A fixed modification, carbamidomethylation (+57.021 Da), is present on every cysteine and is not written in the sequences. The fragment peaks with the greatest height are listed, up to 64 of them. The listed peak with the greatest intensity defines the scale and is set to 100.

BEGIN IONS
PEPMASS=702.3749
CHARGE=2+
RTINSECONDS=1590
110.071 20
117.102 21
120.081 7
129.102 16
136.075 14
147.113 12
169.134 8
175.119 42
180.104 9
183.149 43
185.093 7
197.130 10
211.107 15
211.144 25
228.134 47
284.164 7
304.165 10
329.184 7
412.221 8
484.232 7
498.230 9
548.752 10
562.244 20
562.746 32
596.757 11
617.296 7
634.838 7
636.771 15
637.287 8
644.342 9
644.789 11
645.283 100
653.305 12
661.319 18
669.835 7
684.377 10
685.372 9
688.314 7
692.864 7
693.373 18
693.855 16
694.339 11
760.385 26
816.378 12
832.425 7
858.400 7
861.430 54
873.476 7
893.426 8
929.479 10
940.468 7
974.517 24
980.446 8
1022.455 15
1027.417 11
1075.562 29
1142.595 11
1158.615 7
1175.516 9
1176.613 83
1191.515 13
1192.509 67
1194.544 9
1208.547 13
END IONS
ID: VQTTLTVVEEER
Match probability: 99%
Alternatives: n/a
Mods: none
Molecular formula: C59H102N16O23
Calculated monoisotopic mass: 1402.7304 Da
Precursor error: +3.5 ppm
Explained intensity: 38%
Backbone bonds with an ion: 9 of 11
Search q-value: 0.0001
Ions assigned: 175.12 (y1), 211.11 (b2-NH3), 228.13 (b2), 304.17 (y2), 329.18 (b3), 412.22 (b4-H2O), 562.24 (y4), 661.32 (y5), 693.37 (p-H2O(2+)), 693.86 (p-NH3(2+)), 760.39 (y6), 861.43 (y7), 974.52 (y8), 1075.56 (y9), 1158.62 (y10-H2O), 1176.61 (y10)

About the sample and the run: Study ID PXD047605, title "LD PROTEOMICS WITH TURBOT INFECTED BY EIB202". Species of origin: Scophthalmus maximus. Recorded for this sample: material: liver lipid droplets; time: 48 hours post-injection; treatment: PBS injection (control). The digest was prepared with trypsin. The peptide ions were fragmented by HCD; the mass spectrometer was Q Exactive HF.